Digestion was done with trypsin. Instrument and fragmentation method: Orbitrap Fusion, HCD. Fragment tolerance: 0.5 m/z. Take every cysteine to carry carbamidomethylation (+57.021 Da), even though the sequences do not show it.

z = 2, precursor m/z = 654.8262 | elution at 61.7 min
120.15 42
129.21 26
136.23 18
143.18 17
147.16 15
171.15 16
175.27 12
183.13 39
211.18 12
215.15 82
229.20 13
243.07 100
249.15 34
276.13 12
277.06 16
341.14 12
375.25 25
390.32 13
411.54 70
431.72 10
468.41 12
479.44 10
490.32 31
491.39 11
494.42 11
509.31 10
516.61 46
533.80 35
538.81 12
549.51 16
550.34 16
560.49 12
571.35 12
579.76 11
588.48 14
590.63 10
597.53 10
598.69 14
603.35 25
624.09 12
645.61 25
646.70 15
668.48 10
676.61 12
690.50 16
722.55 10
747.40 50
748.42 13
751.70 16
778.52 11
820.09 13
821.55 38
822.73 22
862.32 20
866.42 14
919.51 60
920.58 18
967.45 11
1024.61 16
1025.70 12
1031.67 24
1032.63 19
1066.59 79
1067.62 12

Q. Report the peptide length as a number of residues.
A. 12 residues.

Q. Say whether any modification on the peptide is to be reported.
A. No, none.

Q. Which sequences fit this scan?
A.
1. LEFGDGSIDVTR, very strong

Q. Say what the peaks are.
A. 175.27 y1, 276.13 y2, 375.25 y3, 490.32 y4, 603.35 y5, 690.50 y6, 747.40 y7, 862.32 y8, 431.72 y8^2, 919.51 y9, 1066.59 y10, 533.80 y10^2, 243.07 b2, 390.32 b3, 215.15 a2, 120.15 immonium F, 491.39 y4+i, 748.42 y7+i, 920.58 y9+i, 1067.62 y10+i

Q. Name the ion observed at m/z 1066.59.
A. The ion y10 gives the peak at m/z 1066.59; it corresponds to the last 10 residues (FGDGSIDVTR), charge 1+.